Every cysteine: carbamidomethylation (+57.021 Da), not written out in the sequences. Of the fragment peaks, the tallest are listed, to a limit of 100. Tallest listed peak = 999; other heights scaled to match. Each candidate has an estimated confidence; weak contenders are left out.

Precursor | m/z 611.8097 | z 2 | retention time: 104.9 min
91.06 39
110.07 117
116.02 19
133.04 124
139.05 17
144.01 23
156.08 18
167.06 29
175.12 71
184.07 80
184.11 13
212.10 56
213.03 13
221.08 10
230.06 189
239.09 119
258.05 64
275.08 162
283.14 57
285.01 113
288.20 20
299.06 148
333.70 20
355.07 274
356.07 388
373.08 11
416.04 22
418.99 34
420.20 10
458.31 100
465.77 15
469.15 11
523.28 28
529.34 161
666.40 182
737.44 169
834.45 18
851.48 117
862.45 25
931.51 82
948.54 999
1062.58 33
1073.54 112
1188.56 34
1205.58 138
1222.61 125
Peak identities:
- 175.12: y1
- 288.20: y2
- 458.31: y4
- 529.34: y5
- 666.40: y6
- 333.70: y6²⁺
- 737.44: y7
- 851.48: y8
- 948.54: y9
- 1062.58: y10
- 275.08: b2
- 834.45: y8-NH3
- 931.51: y9-NH3
- 523.28: y10-NH3²⁺
- 258.05: b2-NH3
- 469.15: b4-NH3
- 133.04: a1
- 1222.61: precursor
- 184.11: NP-CO internal
- 212.10: NP internal
- 283.14: PNA internal
- 420.20: PNAH internal
- 110.07: imm H
Peptide: CNPNAHAGIIR
Probability: 0.99
Modifications: only the fixed ones; Elemental formula: C50H83N19O15S; Precursor error: +1.0 ppm; Matched intensity: 59%; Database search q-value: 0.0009; Protein match: Ribonucleoside-diphosphate reductase subunit alpha (nrdA, P55982); Precursor neutral mass: 1221.605 Da

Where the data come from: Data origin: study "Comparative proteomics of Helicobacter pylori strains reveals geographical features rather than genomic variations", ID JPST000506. Sample details: organism: Helicobacter pylori. The proteins had been digested by trypsin.